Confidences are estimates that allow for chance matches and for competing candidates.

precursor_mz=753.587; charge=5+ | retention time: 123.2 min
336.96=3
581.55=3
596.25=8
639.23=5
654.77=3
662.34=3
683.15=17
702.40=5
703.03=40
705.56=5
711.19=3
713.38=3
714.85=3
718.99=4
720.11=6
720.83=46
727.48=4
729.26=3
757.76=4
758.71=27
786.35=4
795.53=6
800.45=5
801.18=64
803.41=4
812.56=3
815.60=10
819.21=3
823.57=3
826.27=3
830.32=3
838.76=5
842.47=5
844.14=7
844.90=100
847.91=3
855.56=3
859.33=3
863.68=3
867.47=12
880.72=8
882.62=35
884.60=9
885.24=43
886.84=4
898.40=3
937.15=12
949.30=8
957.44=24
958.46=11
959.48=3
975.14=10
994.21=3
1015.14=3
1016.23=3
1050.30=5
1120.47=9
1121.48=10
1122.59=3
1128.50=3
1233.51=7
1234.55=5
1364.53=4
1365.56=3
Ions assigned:
y14 2+: 815.60
y18 3+: 720.83
y21 3+ +MKI: 844.90
y22 3+ +L: 882.62
y24 3+ +DY: 975.14
b8: 842.47
b9 +D: 957.44
b10 +Y: 1120.47
b11 +L: 1233.51
b12 +M: 1364.53
b12 2+ or y17 3+: 683.15
y6 or y20 3+: 801.18
b9 M+1: 958.46
b11 M+1: 1234.55
b12 M+1: 1365.56
ID: DLAGRDLTDYLMKILMERGYTFSTTAEREIVR
Match confidence: 0.90
Other candidates: none in contention
Chemical formula: C164H267N45O52S2
Calculated monoisotopic mass: 3762.9073 Da
Intensity explained: 52%
Bonds covered: 7 of 31
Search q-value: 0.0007
Observed mass: 3762.899 Da
Order not fixed by the main ion series: D1-T8, K13-I14, L15-R18, G19-R32

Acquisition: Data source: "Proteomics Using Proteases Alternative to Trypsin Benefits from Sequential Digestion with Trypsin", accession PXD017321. Species: Schizosaccharomyces pombe OY26. The sample: strain: oy26; material: whole cell lysate; extract: in-gel digest with AspN. Enzyme used for proteolysis: Asp-N. Setup: LTQ Orbitrap Elite, CID. Fragment tolerance: 0.5 m/z.